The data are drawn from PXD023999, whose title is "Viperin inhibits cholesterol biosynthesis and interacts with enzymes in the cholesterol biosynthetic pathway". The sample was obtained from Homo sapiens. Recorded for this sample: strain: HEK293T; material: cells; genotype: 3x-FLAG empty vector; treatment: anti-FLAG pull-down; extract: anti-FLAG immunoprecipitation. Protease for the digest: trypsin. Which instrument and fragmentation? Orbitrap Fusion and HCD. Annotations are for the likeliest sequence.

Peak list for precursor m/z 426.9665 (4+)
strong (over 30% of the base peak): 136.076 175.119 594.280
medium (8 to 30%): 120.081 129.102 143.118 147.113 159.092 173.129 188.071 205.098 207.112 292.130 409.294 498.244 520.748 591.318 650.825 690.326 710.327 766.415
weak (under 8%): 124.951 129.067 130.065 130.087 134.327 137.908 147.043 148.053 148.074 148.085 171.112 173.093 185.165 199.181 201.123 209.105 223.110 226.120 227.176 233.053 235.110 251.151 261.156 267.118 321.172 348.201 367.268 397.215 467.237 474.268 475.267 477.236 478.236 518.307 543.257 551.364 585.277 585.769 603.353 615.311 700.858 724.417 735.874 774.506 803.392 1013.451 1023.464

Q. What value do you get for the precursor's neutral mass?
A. Taking the proton mass 1.00728 off the m/z and then multiplying by 4 gives 1703.837 Da.

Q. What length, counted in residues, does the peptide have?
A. A total of 15 residues.

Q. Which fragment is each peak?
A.
ion	m/z
y1 +R	175.119
y4 +AHD	498.244
y5³⁺ +D	205.098
y6 +P	710.327
y8²⁺ +SR	477.236
y9²⁺ +S	520.748
y10²⁺ +F	594.280
y11²⁺ +L	650.825
y13²⁺ +GL	735.874
b2 +YA	235.110
b3 +G	292.130
b5 +LL	518.307
y9-NH3	1023.464
y10-H2O²⁺	585.277
y10-NH3²⁺	585.769
a2	207.112
int AG	129.067
int GL-CO	143.118
int GL	171.112
int LL-CO	199.181
int AH	209.105
int LL	227.176
immonium F	120.081
immonium Y	136.076

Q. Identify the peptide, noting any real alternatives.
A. YAGLLFSSRPDAHDR, confident, 99%

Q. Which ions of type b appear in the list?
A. b2, b3 and b5.

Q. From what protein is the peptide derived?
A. DNA polymerase delta catalytic subunit (POLD1, P28340), residues 809 to 823.